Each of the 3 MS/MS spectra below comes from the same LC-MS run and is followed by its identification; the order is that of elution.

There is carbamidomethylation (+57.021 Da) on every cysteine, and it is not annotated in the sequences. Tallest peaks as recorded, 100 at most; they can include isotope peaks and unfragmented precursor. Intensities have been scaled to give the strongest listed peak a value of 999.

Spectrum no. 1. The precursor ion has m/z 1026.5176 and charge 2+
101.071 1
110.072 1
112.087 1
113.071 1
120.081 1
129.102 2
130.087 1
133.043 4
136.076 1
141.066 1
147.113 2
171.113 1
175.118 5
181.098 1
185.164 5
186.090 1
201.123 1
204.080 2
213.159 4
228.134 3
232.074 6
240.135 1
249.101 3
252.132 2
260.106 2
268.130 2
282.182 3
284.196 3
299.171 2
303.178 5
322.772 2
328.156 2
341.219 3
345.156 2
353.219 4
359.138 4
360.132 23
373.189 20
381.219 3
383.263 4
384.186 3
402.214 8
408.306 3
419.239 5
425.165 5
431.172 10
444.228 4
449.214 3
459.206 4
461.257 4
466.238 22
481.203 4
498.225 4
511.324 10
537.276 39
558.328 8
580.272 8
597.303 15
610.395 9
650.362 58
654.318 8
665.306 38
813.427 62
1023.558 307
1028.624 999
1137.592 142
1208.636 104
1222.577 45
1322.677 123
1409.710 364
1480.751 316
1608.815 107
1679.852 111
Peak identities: 175.118 y1, 303.178 y2, 466.238 y3, 537.276 y4, 650.362 y5, 813.427 y6, 1023.558 y8, 1137.592 y9, 1208.636 y10, 1322.677 y11, 1409.710 y12, 1480.751 y13, 1608.815 y14, 1679.852 y15, 213.159 b2, 373.189 b3, 444.228 b4, 449.214 y3-NH3, 1222.577 b12-NH3, 185.164 a2, 204.080 int CA-CO, 232.074 int CA, 260.106 int VC, 360.132 int CAQ, 431.172 int CAQA, 558.328 int PLYLA, 101.071 imm(Q), 112.087 imm(R-NH3), 133.043 imm(C(cam)), 136.076 imm(Y)
Best candidate: LVCAQASNANPLYLAYQR (confident)
Monoisotopic mass: 2051.0258 Da | Observed mass: 2051.021 Da

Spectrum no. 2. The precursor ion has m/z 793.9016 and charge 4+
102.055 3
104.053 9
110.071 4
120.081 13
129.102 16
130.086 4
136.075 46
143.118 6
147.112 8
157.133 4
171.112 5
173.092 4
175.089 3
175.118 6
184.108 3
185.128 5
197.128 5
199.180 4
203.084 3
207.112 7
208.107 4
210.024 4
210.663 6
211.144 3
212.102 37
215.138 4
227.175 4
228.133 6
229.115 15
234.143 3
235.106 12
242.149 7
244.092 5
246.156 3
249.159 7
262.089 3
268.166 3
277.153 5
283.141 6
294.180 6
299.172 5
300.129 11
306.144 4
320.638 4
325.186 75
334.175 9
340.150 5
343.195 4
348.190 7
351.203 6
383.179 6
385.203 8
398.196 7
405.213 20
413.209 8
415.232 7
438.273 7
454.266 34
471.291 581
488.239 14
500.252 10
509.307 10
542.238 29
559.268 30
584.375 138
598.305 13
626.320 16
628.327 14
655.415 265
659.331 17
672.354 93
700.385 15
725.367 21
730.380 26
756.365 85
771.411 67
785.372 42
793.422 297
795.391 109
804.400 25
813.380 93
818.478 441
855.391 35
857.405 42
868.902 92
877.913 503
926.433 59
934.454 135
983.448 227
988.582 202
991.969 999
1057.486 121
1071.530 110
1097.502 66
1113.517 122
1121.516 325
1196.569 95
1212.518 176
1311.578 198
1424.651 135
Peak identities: 147.112 y1, 471.291 y4, 584.375 y5, 655.415 y6, 818.478 y7, 988.582 y9, 559.268 b5, 672.354 b6, 771.411 b7, 756.365 b14^2, 813.380 b15^2, 877.913 b16^2, 934.454 b17^2, 991.969 b18^2, 1057.486 b19^2, 1121.516 b21^2, 129.102 y1-H2O, 130.086 y1-NH3, 454.266 y4-NH3, 542.238 b5-NH3, 804.400 b15-H2O^2, 868.902 b16-H2O^2, 983.448 b18-NH3^2, 143.118 int IG-CO, 157.133 int AI-CO, 171.112 int IG, 175.089 int MA-CO, 184.108 int PN-CO, 185.128 int AI, 203.084 int MA, 207.112 int YA-CO, 211.144 int IP, 212.102 int PN, 228.133 int NI, 229.115 int ID, 235.106 int YA, 242.149 int AGL, 244.092 int NE, 249.159 int LY-CO, 277.153 int LY, 299.172 int NAI, 300.129 int NNA, 325.186 int IPN, 334.175 int GLY, 348.190 int LYA, 405.213 int AGLY, 438.273 int IPNI, 102.055 imm(E), 104.053 imm(M), 110.071 imm(H), 120.081 imm(F), 136.075 imm(Y)
Best candidate: MKNNAIVGNIGHFDNEIDMAGLYAIPNIK (confident)
Monoisotopic mass: 3171.5845 Da | Observed mass: 3171.577 Da

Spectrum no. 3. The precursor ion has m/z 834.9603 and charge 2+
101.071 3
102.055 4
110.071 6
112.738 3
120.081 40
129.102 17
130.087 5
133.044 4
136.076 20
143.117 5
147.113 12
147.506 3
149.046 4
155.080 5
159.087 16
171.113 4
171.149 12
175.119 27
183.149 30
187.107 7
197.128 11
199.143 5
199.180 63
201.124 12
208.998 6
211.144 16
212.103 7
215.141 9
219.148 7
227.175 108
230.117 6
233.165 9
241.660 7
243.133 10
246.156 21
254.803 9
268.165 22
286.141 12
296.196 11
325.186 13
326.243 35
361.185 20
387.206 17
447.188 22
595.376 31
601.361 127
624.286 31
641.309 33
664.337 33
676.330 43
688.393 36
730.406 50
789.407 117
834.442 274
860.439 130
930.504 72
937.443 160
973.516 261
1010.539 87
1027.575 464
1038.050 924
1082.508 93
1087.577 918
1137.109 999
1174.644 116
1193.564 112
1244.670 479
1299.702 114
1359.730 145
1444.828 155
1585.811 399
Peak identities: 175.119 y1, 246.156 y2, 361.185 y3, 676.330 y6, 789.407 y7, 860.439 y8, 973.516 y9, 1244.670 y12, 187.107 a2
Best candidate: DVPIGTLLAITVDDAR (confident)
Monoisotopic mass: 1667.9094 Da | Observed mass: 1667.906 Da

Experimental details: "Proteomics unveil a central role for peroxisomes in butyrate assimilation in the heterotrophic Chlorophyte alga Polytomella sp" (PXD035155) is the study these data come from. Species: Polytomella sp. SAG 198.80. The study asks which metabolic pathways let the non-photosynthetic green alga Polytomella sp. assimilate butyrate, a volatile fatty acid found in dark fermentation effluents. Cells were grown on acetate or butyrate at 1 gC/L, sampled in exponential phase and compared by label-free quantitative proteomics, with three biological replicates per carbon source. The sample: strain: SAG 198.80; material: cells; medium: HBP medium with butyrate (1 gC/L); time: exponential growth phase. Enzyme: trypsin. Acquired on Q Exactive HF.